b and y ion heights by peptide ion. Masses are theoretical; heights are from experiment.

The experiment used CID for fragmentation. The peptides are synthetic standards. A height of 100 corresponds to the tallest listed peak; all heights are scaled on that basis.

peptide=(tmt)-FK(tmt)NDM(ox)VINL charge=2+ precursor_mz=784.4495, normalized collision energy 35
458.297 <25> "y4"
482.287 <54> "b4²⁺"
555.805 <12> "b5²⁺"
605.333 <42> "y5"
661.881 <71> "b7²⁺"
718.902 <100> "b8²⁺"
720.360 <21> "y6"
734.497 <42> "b2"
963.566 <21> "b4"
1209.670 <4> "b6"
1322.754 <4> "b7"

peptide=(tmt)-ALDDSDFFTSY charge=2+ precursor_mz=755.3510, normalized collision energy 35
269.113 <23> "y2"
370.161 <23> "y3"
517.229 <18> "y4"
529.318 <5> "b3"
664.298 <100> "y5"
731.377 <14> "b5"
846.404 <14> "b6"
993.473 <50> "b7"
1140.541 <77> "b8"
1241.589 <55> "b9"

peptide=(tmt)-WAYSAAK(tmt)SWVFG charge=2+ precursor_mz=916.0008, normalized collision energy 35
416.250 <8> "b1"
487.287 <8> "b2"
618.861 <15> "b7²⁺"
650.350 <9> "b3"
662.377 <19> "b8²⁺"
737.382 <7> "b4"
755.416 <54> "b9²⁺"
804.951 <100> "b10²⁺"
808.419 <5> "b5"
878.485 <44> "b11²⁺"
879.456 <9> "b6"
952.545 <5> "y6"
1023.582 <7> "y7"
1094.620 <7> "y8"
1181.652 <10> "y9"
1236.714 <2> "b7"
1323.746 <2> "b8"
1344.715 <9> "y10"
1415.752 <7> "y11"

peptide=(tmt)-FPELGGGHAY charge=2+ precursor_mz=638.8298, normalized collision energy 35
377.239 <6> "b1"
390.177 <3> "y3"
447.199 <1> "y4"
474.291 <1> "b2"
504.220 <4> "y5"
512.774 <100> "b8²⁺"
548.293 <94> "b9²⁺"
561.242 <3> "y6"
603.334 <8> "b3"
674.326 <4> "y7"
716.418 <4> "b4"
773.440 <4> "b5"
830.461 <5> "b6"
887.482 <28> "b7"
900.421 <8> "y9"
1024.541 <2> "b8"

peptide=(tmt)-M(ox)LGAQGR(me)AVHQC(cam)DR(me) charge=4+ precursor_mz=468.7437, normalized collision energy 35
189.135 <25> "y1"
243.775 <3> "y5³⁺"
296.629 <25> "y4²⁺"
304.162 <12> "y2"
357.182 <2> "y8³⁺"
365.158 <13> "y5²⁺"
376.189 <4> "y9³⁺"
377.206 <10> "b1"
418.876 <9> "y10³⁺"
427.575 <36> "b10³⁺"
442.555 <12> "y11³⁺"
450.211 <10> "y7²⁺"
461.562 <8> "y12³⁺"
464.192 <9> "y3"
487.276 <5> "b7²⁺"
490.290 <8> "b2"
499.256 <5> "y13³⁺"
522.795 <10> "b8²⁺"
523.604 <5> "b12³⁺"
535.270 <7> "y8²⁺"
547.311 <19> "b3"
561.947 <41> "b13³⁺"
563.780 <12> "y9²⁺"
572.329 <93> "b9²⁺"
592.251 <47> "y4"
618.348 <9> "b4"
627.810 <15> "y10²⁺"
640.858 <100> "b10²⁺"
663.328 <11> "y11²⁺"
691.839 <6> "y12²⁺"
729.310 <2> "y5"
748.381 <5> "y13²⁺"

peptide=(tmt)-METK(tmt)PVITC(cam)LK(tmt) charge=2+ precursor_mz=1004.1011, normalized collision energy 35
361.211 <5> "b1"
376.276 <14> "y1"
489.360 <10> "y2"
490.253 <12> "b2"
572.844 <5> "b6²⁺"
591.301 <6> "b3"
629.386 <5> "b7²⁺"
649.390 <14> "y3"
679.910 <4> "b8²⁺"
708.954 <10> "y8²⁺"
750.438 <41> "y4"
759.478 <37> "y9²⁺"
816.467 <4> "b10²⁺"
823.999 <22> "y10²⁺"
863.522 <22> "y5"
948.559 <62> "b4"
962.591 <5> "y6"
1045.612 <3> "b5"
1059.643 <100> "y7"
1144.680 <18> "b6"
1257.764 <23> "b7"
1358.812 <7> "b8"
1416.901 <8> "y8"
1517.949 <11> "y9"
1518.842 <8> "b9"
1631.927 <8> "b10"
1646.992 <5> "y10"